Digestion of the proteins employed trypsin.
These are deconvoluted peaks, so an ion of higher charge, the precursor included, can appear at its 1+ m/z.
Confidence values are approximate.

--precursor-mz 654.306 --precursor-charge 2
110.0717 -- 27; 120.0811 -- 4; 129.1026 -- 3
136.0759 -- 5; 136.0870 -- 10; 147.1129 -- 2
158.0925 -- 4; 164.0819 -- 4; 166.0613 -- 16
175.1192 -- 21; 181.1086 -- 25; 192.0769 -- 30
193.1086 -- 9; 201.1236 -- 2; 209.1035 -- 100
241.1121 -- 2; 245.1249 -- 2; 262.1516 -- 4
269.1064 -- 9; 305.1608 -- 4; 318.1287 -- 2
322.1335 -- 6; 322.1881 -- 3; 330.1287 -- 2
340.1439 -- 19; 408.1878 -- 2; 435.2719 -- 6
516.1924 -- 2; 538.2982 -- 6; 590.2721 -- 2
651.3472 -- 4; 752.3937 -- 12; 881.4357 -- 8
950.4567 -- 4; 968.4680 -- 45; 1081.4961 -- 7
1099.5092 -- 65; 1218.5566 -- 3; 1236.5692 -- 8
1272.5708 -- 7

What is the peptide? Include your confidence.
AHMSETSEIFR - 0.99

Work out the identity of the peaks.
imm(H) 110.0717, imm(F) 120.0811, y1-NH3 158.0925, y1 175.1192, a2 181.1086, b2 209.1035, int. HM-CO 241.1121, int. HM 269.1064, y2-NH3 305.1608, int. SET 318.1287, b3-H2O 322.1335, y2 322.1881, b3 340.1439, y3 435.2719, y5 651.3472, y6 752.3937, y7 881.4357, y8-H2O 950.4567, y8 968.4680, y9-H2O 1081.4961, y9 1099.5092, y10-H2O 1218.5566, y10 1236.5692

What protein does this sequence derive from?
Aminomethyltransferase (SFRICE_007484, A0A2H1WFZ6, Spodoptera frugiperda), residues 159 to 169 (other genes whose proteins hold it: 1).

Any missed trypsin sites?
Zero missed sites.

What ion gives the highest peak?
The peak at m/z 209.1035 belongs to b2, i.e. the first 2 residues (AH), charge 1+.

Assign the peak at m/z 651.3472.
Assignment for m/z 651.3472: y5, i.e. the last 5 residues (SEIFR), charge 1+.